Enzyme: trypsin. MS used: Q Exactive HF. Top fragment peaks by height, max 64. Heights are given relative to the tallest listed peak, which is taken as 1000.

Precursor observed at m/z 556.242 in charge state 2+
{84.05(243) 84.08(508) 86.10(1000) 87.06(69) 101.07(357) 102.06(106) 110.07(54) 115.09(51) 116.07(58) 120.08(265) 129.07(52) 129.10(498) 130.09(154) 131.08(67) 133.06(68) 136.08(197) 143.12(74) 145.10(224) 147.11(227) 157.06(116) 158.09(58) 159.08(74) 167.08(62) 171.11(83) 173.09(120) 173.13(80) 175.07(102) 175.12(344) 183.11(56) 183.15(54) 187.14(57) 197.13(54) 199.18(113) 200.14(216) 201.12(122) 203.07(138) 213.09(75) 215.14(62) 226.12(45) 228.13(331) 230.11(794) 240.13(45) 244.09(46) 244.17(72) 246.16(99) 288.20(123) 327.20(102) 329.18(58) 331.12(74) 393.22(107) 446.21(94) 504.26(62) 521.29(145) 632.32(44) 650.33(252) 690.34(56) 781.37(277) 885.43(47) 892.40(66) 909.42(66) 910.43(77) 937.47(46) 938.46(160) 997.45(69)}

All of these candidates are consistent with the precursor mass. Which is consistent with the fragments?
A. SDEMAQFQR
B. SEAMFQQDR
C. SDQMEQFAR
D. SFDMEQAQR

Best fit: C

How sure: highly likely
Peak labels:
101.07,immonium Q
175.12,y1
781.37,y6
120.08,immonium F
650.33,y5
84.05,immonium E-H2O
521.29,y4
203.07,b2
393.22,y3
102.06,immonium E
175.07,a2
246.16,y2
446.21,y7-H2O++
331.12,b3
892.40,y7-NH3
909.42,y7
504.26,y4-NH3
158.09,y1-NH3
632.32,y5-H2O